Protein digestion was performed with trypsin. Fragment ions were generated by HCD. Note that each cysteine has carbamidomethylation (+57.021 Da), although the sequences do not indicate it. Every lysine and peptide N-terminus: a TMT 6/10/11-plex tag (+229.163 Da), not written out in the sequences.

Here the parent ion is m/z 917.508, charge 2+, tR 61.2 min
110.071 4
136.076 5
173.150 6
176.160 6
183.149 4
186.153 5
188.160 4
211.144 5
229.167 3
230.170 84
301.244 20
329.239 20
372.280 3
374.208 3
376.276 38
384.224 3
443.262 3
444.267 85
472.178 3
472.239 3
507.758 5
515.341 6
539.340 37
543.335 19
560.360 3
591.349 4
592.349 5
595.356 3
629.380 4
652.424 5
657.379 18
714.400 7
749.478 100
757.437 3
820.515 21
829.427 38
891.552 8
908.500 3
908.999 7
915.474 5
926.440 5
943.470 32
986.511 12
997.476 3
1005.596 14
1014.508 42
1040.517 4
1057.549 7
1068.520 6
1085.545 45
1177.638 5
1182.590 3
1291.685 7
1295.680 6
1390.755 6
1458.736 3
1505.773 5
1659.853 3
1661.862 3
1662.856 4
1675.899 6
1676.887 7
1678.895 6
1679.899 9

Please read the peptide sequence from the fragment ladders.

The 2+ precursor ion, m/z 917.508, has neutral mass 1833.001 Da.

y series from the C-terminal end, starting value H2O + H+ (19.018):
y1 376.276: +357.258 = K(+229.16)
y2 539.340: +163.064 = Y
y3 652.424: +113.084 = L/I
y4 749.478: +97.054 = P
y5 820.515: +71.037 = A
y6 891.552: +71.037 = A
y7 1005.596: +114.044 = N
y9 1177.638: +172.042 = a gap consistent with D + G
y10 1291.685: +114.047 = N
y11 1390.755: +99.070 = V
y12 1505.773: +115.018 = D
Between the last y ion and the whole peptide (MH+): 328.24 = V with the terminal +229.16

The b ladder begins at 1.007 (a proton) and is read from the N-terminus:
b1 329.239: +328.232 = V with the terminal +229.16
b2 444.267: +115.028 = D
b3 543.335: +99.068 = V
b4 657.379: +114.044 = N
b5 714.400: +57.021 = G
b6 829.427: +115.027 = D
b7 943.470: +114.043 = N
b8 1014.508: +71.038 = A
b9 1085.545: +71.037 = A
b10 1182.590: +97.045 = P
b11 1295.680: +113.090 = L/I
b12 1458.736: +163.056 = Y
What is left from the last b ion to MH+ less water: 357.26 = K(+229.16)

VDVNGDNAAPLYK matches; calculated mass 1833.004 Da. These steps cannot tell L from I.

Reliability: very strong
Peak annotations: 749.478 [y4], 444.267 [b2], 230.170 [tag ion], 1085.545 [b9], 1014.508 [b8], 829.427 [b6], 376.276 [y1], 539.340 [y2], 943.470 [b7], 820.515 [y5], 329.239 [b1], 301.244 [a1], 543.335 [b3], 657.379 [b4], 1005.596 [y7], 986.511 [a8], 891.552 [y6], 714.400 [b5], 1291.685 [y10], 908.999 [precursor-NH3++], 1057.549 [a9], 515.341 [a3], 1390.755 [y11], 1295.680 [b11], 1068.520 [b9-NH3], 915.474 [a7], 136.076 [imm Y], 652.424 [y3], 1177.638 [y9], 926.440 [b7-NH3], 1505.773 [y12], 211.144 [internal-PL], 183.149 [internal-PL-CO], 629.380 [a4], 1182.590 [b10], 908.500 [precursor-H2O++], 1458.736 [b12], 997.476 [b8-NH3], 374.208 [internal-PLY]